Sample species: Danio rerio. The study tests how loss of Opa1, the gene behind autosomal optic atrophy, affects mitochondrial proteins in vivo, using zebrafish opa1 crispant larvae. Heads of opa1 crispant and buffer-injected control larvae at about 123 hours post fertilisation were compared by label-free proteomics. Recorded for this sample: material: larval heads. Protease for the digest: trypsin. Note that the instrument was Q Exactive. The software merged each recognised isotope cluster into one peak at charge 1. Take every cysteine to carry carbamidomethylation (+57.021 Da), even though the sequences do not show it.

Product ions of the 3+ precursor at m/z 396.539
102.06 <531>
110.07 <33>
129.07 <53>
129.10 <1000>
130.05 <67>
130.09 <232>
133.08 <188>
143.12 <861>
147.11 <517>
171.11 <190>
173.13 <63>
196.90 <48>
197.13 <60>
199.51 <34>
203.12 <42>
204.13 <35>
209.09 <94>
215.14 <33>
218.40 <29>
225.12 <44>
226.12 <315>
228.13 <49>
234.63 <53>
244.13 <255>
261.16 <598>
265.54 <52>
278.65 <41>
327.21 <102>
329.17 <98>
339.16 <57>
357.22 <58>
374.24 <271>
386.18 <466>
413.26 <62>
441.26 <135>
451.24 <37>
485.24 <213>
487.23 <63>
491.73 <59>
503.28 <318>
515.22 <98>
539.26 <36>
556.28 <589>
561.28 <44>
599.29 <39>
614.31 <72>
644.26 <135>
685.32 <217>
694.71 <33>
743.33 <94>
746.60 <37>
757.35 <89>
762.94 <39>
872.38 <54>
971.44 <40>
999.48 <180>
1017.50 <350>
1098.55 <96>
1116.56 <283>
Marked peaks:
102.06: immonium E
129.10: y1-H2O
130.09: y1-NH3
143.12: a2
147.11: y1
171.11: b2
228.13: int. LN
244.13: y2-NH3
261.16: y2
278.65: b5 2+
327.21: b3
357.22: y3-NH3
374.24: y3
386.18: int. RND
413.26: a4
441.26: b4
485.24: int. VRND
503.28: y4
515.22: int. RNDE
539.26: b5-NH3
556.28: b5
614.31: y5-H2O
685.32: b6
999.48: y8-H2O
1017.50: y8
1098.55: y9-H2O
1116.56: y9
First choice: AVRNDEELNK - confident, 99%
PTMs: none
Elemental formula: C48H82N16O19
Explained intensity: 78%
Cleavages seen: 9 of 9
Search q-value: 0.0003
Cleavage: one end was not made by the enzyme
Residues the ladder does not order: none